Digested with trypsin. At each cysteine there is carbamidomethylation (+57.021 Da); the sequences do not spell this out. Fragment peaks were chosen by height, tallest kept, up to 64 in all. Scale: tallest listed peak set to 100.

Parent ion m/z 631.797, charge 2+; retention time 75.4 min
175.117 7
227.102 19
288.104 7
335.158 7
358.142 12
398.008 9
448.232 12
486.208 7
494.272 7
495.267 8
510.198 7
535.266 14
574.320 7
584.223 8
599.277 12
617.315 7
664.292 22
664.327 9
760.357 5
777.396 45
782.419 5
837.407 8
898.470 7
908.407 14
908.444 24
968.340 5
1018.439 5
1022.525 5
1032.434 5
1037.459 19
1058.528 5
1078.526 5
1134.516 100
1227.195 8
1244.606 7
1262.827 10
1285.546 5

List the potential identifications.
GAPEMIESLCR (prob. 99%)

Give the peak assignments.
{"y1": 175.117, "PE internal": 227.102, "PEM internal": 358.142, "y3": 448.232, "b5": 486.208, "y4": 535.266, "b6": 599.277, "y6-NH3": 760.357, "y6": 777.396, "y7": 908.444, "y8": 1037.459, "y9": 1134.516}

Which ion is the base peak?
That peak, m/z 1134.516, is y9: the last 9 residues (PEMIESLCR), charge 1+.

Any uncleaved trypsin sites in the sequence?
Missed sites: 0.